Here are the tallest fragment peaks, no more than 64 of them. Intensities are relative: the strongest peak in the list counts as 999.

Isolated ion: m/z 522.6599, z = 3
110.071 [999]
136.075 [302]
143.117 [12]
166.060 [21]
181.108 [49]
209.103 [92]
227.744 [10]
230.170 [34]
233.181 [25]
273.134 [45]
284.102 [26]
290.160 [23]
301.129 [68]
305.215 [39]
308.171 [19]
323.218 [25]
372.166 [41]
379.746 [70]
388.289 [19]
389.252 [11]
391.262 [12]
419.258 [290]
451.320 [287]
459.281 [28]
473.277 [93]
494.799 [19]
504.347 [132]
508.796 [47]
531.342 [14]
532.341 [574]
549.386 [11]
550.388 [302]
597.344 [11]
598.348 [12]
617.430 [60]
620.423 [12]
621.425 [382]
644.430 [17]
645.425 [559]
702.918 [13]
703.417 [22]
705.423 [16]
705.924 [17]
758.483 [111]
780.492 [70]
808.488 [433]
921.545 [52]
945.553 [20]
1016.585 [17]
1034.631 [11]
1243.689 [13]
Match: (tmtpro)-NIIYHAVK(tmtpro)
How sure: 65%
Alternatives: (tmtpro)-NILYHAVK(tmtpro) [35%]
These differ only by I and L, which have the same mass.
Measured neutral mass: 1564.958 Da
Peak annotations, assuming the first: 110.071 -> H immonium; 136.075 -> Y immonium; 181.108 -> internal-HA-CO; 209.103 -> internal-HA; 273.134 -> internal-YH-CO; 301.129 -> internal-YH; 305.215 -> intact tag; 308.171 -> internal-HAV; 372.166 -> internal-YHA; 379.746 -> y4^2; 391.262 -> a1; 419.258 -> b1; 451.320 -> y1; 473.277 -> b5^2; 504.347 -> a2; 508.796 -> b6^2; 532.341 -> b2; 550.388 -> y2; 617.430 -> a3; 621.425 -> y3; 645.425 -> b3; 758.483 -> y4; 780.492 -> a4; 808.488 -> b4; 921.545 -> y5; 945.553 -> b5; 1016.585 -> b6; 1034.631 -> y6

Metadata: Taxon: Homo sapiens. Recorded for this sample: material: cells. Protein digestion was performed with trypsin. Fragment ions were generated by HCD.